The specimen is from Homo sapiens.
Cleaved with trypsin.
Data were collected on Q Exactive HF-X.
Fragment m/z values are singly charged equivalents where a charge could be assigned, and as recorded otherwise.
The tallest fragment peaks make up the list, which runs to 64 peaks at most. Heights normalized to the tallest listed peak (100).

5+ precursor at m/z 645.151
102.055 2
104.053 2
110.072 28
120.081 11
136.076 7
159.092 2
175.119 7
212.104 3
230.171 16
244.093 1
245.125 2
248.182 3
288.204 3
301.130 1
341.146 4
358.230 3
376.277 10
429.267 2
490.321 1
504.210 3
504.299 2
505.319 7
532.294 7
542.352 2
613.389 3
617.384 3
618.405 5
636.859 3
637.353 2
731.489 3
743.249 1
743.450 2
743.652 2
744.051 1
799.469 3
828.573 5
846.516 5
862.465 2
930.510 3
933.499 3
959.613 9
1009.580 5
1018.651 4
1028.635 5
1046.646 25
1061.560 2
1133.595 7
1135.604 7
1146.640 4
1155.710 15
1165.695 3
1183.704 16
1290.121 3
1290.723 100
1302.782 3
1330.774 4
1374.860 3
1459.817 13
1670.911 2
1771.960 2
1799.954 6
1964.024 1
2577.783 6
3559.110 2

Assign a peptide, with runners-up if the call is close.
[+229.1629]-AK[+229.1629]VAMSHFEPNEYIHYDLLEK[+229.1629]
Probability: 99%
Not ruled out: -

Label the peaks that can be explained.
376.277 = y1, 505.319 = y2, 618.405 = y3, 731.489 = y4, 846.516 = y5, 1009.580 = y6, 1146.640 = y7, 828.573 = b4, 959.613 = b5, 1046.646 = b6, 1183.704 = b7, 1330.774 = b8, 1459.817 = b9, 1670.911 = b11, 1799.954 = b12, 1028.635 = b6-H2O, 1165.695 = b7-H2O, 1018.651 = a6, 1155.710 = a7, 1302.782 = a8, 1771.960 = a12, 212.104 = internal PN, 244.093 = internal NE, 301.130 = internal HY, 341.146 = internal EPN, 504.210 = internal PNEY, 102.055 = immonium E, 104.053 = immonium M, 110.072 = immonium H, 120.081 = immonium F, 136.076 = immonium Y, 230.171 = tag ion